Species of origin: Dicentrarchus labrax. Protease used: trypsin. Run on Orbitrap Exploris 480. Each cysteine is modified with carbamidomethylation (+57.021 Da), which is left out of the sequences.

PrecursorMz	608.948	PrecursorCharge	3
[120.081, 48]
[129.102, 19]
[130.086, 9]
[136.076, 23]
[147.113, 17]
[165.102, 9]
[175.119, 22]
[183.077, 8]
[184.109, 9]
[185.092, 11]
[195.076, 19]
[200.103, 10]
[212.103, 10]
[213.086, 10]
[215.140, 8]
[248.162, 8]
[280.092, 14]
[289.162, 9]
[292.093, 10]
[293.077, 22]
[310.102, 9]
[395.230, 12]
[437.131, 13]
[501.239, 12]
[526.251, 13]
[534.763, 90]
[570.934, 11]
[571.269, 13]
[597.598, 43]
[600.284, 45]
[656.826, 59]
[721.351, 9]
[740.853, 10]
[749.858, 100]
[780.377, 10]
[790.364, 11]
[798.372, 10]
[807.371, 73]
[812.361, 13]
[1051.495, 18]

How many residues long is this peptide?
Residues: 14.

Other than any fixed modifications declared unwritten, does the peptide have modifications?
None to report.

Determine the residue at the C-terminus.
R, that is, arginine.

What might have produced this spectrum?
NPDGELMPWCFFRR
Est. probability: 99%

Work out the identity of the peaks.
175.119 is y1, 534.763 is y7++, 600.284 is y8++, 656.826 is y9++, 721.351 is y10++, 749.858 is y11++, 807.371 is y12++, 570.934 is y13+++, 212.103 is b2, 1051.495 is y7-NH3, 526.251 is y7-NH3++, 740.853 is y11-H2O++, 798.372 is y12-H2O++, 195.076 is b2-NH3, 310.102 is b3-NH3, 184.109 is a2, 185.092 is int. PD-CO, 213.086 is int. PD, 120.081 is Imm-F, 571.269 is y13+++ isotope